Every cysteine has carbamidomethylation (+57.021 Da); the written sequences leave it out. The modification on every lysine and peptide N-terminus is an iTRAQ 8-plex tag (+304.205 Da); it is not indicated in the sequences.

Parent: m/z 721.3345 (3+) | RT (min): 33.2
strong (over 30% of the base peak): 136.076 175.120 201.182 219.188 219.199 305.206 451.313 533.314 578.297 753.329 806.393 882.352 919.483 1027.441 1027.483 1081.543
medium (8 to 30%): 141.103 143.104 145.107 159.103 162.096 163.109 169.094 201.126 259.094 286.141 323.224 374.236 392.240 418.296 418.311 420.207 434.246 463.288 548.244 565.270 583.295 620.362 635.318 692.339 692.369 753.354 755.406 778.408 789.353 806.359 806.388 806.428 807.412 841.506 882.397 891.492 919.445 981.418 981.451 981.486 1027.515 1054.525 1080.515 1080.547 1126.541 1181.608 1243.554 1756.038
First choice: SADNNLYVVEGMQFDR
Confidence: 99%
Mods: only the fixed ones | Chemical formula: C86[13C]7H144N25[15N]O31S | Theoretical neutral mass: 2161.0417 Da | Mass error: -27.7 ppm | Bond coverage: 12 of 15 | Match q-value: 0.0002 | Order not shown by the fragments: G11-M12, Q13-D15
Matched peaks: 175.120 (y1); 565.270 (y4); 753.329 (y6); 882.397 (y7); 981.451 (y8); 1080.515 (y9); 1243.554 (y10); 392.240 (b1); 463.288 (b2); 578.297 (b3); 692.339 (b4); 806.393 (b5); 919.483 (b6); 1181.608 (b8); 548.244 (y4-NH3); 789.353 (b5-NH3); 778.408 (a5); 891.492 (a6); 286.141 (internal-VEG); 136.076 (imm. Y)

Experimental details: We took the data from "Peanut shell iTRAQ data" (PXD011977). The sample was obtained from Arachis hypogaea. Experimental condition: run type: fraction series; material: shell; extract: high-pH reversed-phase peptide fraction; itraq channels: mixed treatment conditions. The digesting enzyme was trypsin. Which instrument? TripleTOF 5600.